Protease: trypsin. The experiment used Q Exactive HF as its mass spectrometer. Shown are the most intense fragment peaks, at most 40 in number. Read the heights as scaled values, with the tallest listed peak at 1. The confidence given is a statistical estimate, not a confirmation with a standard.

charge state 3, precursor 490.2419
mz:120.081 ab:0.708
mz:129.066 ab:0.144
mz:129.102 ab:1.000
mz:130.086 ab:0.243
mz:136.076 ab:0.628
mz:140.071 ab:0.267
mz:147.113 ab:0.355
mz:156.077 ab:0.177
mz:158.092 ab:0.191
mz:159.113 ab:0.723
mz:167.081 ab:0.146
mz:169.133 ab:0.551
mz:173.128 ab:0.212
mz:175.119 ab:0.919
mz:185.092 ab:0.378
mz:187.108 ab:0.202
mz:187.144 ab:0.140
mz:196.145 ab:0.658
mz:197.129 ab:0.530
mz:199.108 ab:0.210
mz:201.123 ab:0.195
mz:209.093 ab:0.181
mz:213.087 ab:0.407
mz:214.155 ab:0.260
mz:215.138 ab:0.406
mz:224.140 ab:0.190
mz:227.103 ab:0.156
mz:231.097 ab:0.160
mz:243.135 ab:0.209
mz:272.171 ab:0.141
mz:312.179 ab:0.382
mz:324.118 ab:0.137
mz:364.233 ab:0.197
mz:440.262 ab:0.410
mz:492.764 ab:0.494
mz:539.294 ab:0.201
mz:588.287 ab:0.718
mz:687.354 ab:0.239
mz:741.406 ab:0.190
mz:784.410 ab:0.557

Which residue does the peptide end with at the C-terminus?
R (arginine).

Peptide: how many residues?
Length: 12 residues.

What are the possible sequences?
ETIEPDPVFEHR, 0.99

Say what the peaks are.
y1 = 175.119 | y2 = 312.179 | y4 = 588.287 | y5 = 687.354 | y6 = 784.410 | b2 = 231.097 | y1-NH3 = 158.092 | b2-H2O = 213.087 | Imm-F = 120.081

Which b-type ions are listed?
b2.